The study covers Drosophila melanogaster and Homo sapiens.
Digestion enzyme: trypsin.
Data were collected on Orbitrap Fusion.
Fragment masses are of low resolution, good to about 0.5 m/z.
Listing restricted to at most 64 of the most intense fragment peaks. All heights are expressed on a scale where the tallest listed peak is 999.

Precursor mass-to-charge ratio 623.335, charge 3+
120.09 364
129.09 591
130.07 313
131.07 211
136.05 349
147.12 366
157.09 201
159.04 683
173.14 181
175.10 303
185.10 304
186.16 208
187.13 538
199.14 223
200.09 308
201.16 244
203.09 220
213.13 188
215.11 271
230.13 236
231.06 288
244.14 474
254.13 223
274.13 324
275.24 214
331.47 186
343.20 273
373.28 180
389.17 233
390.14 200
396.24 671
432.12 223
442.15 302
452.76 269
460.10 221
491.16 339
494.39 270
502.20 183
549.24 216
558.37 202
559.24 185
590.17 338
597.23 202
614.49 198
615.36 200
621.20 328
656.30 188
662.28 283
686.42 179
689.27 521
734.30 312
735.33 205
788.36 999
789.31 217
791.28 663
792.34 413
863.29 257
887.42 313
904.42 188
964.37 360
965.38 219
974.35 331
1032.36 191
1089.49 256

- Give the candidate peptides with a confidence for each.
  RPHSALEITEITEFPK
ID confidence: confident

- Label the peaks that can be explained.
  Imm-F 120.09
a1 or y1-H2O 129.09
y1 147.12
y2 244.14
b2 254.13
b7(2+) 396.24
y7(2+) 432.12
b8(2+) 452.76
b4-H2O 460.10
b9-H2O(2+) 494.39
y4-H2O 502.20
b5 549.24
b11-H2O(2+) 615.36
y5 621.20
b6 662.28
y6 734.30
b7 791.28
b7 isotope 792.34
y7 863.29
b8 904.42
y8 964.37
y8 isotope 965.38

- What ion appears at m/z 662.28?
  Ion b6 is the peak at m/z 662.28: the first 6 residues (RPHSAL), charge 1+.

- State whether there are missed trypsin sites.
  Missed cleavages: none.

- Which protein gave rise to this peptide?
  FI16666p1 (CG14932-RB, H0RNH4, Drosophila melanogaster), residues 99 to 114 (other genes whose proteins hold it: 2).